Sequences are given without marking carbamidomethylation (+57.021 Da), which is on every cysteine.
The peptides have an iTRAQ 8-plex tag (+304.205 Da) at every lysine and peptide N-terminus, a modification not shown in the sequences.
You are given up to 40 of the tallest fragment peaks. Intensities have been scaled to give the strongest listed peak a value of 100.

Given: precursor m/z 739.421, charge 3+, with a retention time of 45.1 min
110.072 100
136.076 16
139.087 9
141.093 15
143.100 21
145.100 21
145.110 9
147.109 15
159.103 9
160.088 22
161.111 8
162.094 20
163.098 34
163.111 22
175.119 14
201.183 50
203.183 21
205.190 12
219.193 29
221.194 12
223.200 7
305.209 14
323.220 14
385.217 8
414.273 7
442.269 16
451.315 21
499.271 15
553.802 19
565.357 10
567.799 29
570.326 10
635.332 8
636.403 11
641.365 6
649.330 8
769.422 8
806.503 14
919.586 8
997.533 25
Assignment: HQAQIDHYLGLANK
Reliability: 0.99
PTMs: only the fixed ones; Calculated monoisotopic mass: 2215.2323 Da; Intensity explained: 46%; Bonds covered: 11 of 13; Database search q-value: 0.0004; Protein's organism: Homo sapiens; Neutral mass: 2215.241 Da; Order not fixed by the main ion series: I5-D6, G10-L11
Marked peaks: 110.072 [imm H], 136.076 [imm Y], 305.209 [whole tag], 385.217 [b4 2+], 414.273 [a1], 442.269 [b1], 451.315 [y1], 499.271 [b6 2+], 565.357 [y2], 567.799 [b7 2+], 570.326 [b2], 636.403 [y3], 641.365 [b3], 649.330 [b8 2+], 769.422 [b4], 806.503 [y5], 919.586 [y6], 997.533 [b6]

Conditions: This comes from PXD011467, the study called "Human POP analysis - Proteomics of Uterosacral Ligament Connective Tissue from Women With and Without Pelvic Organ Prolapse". Derived from Homo sapiens. Sample conditions: material: uterosacral ligament connective tissue. Proteins were subjected to digestion with trypsin. Note that the instrument was Q Exactive.